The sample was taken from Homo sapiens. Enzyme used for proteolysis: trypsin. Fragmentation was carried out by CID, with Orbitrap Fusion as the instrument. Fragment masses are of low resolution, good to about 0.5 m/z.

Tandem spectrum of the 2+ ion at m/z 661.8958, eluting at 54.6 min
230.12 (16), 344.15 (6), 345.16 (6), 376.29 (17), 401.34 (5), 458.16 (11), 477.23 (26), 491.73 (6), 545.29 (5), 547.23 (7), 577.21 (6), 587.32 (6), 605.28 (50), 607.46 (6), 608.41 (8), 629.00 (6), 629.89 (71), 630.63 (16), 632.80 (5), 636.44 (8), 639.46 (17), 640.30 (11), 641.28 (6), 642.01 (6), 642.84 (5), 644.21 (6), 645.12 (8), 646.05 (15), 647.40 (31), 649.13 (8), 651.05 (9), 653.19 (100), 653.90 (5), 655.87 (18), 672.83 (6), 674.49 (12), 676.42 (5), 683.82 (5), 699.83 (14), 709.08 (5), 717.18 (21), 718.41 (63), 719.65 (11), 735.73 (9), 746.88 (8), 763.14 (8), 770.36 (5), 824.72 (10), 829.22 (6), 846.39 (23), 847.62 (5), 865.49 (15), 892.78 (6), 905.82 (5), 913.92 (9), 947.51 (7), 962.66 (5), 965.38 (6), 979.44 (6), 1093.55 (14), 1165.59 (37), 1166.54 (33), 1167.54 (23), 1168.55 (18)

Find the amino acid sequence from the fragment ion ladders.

Precursor (2+) at m/z 661.8958: neutral mass 1321.777 Da.

Here is the y series, read from the C-terminus and starting from water plus a proton (19.018):
y1 376.29: +357.27 = K(+229.16)
y2 477.23: +100.94 = T
y4 718.41: +241.18 = a gap (could be L/I + Q, in either order)
y5 865.49: +147.08 = F
y6 979.44: +113.95 = N
Intact peptide (MH+) less the final y ion: 343.34 = N with the terminal +229.16

In the b series, reading runs from the N-terminus and begins at a proton (1.007):
b1 344.15: +343.14 = N with the terminal +229.16
b2 458.16: +114.01 = N
b(n) 846.39: +388.23 = residues not identified by this step
b(n) 947.51: +101.12 = T
Last b ion to whole peptide (MH+, less water): 357.26 = K(+229.16)

The steps fix [TMT6plex]-NNF<241.18>TK[TMT6plex], where a mass stands for residues that they leave open.

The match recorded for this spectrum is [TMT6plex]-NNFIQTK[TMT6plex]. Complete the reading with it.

241.18: IQ, 241.143 by calculation
Calculated mass 1321.776 Da; observed 1321.777 Da.

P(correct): 0.99
Explained peaks:
344.15 → b1
376.29 → y1
458.16 → b2
477.23 → y2
577.21 → a3
605.28 → b3 or y3
653.19 → prec-H2O^2
718.41 → y4
846.39 → b5
865.49 → y5
947.51 → b6
979.44 → y6